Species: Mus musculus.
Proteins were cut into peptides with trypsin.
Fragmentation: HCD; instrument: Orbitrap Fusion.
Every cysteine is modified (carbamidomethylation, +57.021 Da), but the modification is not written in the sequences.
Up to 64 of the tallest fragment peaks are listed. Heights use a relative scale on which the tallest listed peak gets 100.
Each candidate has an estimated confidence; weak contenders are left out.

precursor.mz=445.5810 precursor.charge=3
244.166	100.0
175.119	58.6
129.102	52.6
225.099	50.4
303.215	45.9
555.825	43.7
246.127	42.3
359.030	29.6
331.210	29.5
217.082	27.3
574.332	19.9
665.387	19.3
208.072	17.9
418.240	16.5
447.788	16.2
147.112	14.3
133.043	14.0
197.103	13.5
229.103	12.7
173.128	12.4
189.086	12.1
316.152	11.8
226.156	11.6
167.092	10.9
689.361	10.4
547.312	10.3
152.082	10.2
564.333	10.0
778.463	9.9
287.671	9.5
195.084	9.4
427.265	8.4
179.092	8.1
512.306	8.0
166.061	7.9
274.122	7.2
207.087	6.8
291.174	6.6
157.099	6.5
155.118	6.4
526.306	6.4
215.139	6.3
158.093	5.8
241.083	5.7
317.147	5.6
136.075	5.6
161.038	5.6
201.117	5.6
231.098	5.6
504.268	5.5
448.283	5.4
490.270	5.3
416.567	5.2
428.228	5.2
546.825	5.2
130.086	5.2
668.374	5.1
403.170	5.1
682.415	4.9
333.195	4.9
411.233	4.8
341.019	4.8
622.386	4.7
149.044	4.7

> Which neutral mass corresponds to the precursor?
In daltons, 1333.721, from (m/z − 1.00728) × 3.

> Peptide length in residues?
Its length is 11 residues.

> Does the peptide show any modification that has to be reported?
None to report.

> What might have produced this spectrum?
SHSEVITHLRR
Estimated confidence: confident

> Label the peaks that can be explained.
- 158.093: y1-NH3
- 175.119: y1
- 197.103: a2
- 207.087: b2-H2O
- 225.099: b2
- 316.152: int SEV
- 333.195: y5-NH3^2+
- 447.788: y7^2+
- 512.306: y8^2+
- 546.825: y9-H2O^2+
- 547.312: y9-NH3^2+
- 555.825: y9^2+
- 564.333: y4-NH3
- 665.387: y5-NH3
- 682.415: y5
- 778.463: y6-NH3

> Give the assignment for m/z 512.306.
The ion observed at m/z 512.306 is y8^2+. It represents the last 8 residues (EVITHLRR), charge 2+.